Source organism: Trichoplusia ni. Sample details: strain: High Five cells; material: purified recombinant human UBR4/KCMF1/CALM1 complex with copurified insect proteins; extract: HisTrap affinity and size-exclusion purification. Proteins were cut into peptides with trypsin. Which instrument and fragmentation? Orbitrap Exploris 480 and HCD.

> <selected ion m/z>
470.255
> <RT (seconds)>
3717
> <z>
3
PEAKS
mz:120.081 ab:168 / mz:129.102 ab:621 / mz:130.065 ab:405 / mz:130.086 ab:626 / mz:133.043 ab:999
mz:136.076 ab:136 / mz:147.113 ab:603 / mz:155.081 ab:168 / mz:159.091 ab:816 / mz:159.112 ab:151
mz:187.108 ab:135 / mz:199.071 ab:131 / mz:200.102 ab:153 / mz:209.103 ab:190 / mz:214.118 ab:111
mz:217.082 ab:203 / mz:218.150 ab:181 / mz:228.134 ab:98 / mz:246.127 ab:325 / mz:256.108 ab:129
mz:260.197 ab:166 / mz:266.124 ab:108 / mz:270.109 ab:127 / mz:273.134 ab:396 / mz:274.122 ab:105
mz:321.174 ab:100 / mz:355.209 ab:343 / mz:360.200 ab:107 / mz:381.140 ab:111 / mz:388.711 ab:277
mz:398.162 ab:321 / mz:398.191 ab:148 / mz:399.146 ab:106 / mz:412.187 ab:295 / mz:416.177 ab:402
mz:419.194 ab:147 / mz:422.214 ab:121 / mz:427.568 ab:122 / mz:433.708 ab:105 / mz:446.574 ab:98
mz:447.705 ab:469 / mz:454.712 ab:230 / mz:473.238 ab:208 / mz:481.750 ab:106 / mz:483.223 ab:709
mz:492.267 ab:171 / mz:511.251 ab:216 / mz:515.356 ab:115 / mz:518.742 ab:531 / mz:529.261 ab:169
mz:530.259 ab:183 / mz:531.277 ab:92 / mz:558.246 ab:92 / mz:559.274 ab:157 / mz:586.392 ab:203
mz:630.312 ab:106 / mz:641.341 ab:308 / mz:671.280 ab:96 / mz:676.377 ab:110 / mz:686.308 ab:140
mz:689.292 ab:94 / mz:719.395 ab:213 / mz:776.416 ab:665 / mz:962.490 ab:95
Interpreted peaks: {"y1": 147.113, "y2": 260.197, "y5": 515.356, "y6": 586.392, "y11^3": 427.568, "y12^3": 446.574, "b3": 266.124, "b6": 686.308, "b7^2": 412.187, "b8^2": 447.705, "b9^2": 483.223, "b10^2": 518.742, "y1-H2O": 129.102, "y1-NH3": 130.086, "internal AAA": 214.118, "internal HC(cam)LF": 558.246, "Imm-F": 120.081, "Imm-C(cam)": 133.043}
Assignment: AGHC(cam)LFHAAALLK
How sure: 99%
Alternative assignments: none
Formula: C64H101N19O15S
Bonds covered: 10 of 12
Source protein: Eukaryotic translation initiation factor 3 subunit A (LOC113502878, A0A7E5WI27)
Organism: Trichoplusia ni